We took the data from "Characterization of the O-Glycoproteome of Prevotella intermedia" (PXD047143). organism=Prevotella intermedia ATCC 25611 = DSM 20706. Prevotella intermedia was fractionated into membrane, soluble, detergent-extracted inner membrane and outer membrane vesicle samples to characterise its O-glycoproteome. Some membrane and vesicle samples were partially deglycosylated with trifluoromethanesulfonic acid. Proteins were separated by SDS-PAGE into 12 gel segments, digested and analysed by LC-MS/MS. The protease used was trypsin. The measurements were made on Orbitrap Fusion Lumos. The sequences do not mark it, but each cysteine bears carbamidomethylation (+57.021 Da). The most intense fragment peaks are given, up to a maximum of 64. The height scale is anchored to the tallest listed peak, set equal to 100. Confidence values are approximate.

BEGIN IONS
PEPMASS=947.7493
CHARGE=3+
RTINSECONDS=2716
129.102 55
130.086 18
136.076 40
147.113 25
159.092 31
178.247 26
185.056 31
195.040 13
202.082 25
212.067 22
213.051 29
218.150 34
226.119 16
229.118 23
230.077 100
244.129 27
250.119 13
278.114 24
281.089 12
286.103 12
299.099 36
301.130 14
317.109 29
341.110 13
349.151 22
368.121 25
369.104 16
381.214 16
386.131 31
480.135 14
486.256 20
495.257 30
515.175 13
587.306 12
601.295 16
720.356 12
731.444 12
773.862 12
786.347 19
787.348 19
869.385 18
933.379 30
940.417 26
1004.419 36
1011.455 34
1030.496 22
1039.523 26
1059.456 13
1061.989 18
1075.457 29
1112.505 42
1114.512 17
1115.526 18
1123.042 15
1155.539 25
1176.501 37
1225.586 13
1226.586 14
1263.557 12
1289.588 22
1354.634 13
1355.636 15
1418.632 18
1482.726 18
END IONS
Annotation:
y1 147.113
y2 218.150
y3 381.214
y4 495.257
y6 786.347
y7 933.379
y8 1004.419
y9 1075.457
y10 1176.501
y11 1289.588
y12 1418.632
y13²⁺ 773.862
y18²⁺ 1061.989
b2 230.077
b3 317.109
y1-H2O 129.102
y1-NH3 130.086
y7-CH4SO 869.385
y8-CH4SO 940.417
y9-CH4SO 1011.455
y10-CH4SO 1112.505
y11-CH4SO 1225.586
y12-CH4SO 1354.634
y13-CH4SO 1482.726
b2-H2O 212.067
b2-NH3 213.051
b3-H2O 299.099
b4-H2O 386.131
b5-H2O 515.175
a2 202.082
internal-LD 229.118
internal-DK 244.129
internal-NY-CO 250.119
internal-NY 278.114
internal-WN 301.130
internal-NYA 349.151
internal-LDKE 486.256
imm(Y) 136.076
imm(W) 159.092
y11-CH4SO iso1 1226.586
y12-CH4SO iso1 1355.636
Possible identities:
1. DNSSEWNYALDKELTAAM[+15.9949]M[+31.9898]QNYAK | highly likely
Mods: oxidation on M18 and dioxidation on M19
Calculated monoisotopic mass: 2840.2269 Da
Intensity explained: 73%
Backbone bonds with an ion: 15 of 23
Order taken from the database: D1-N2, S4-W6, N7-D11, M19-Q20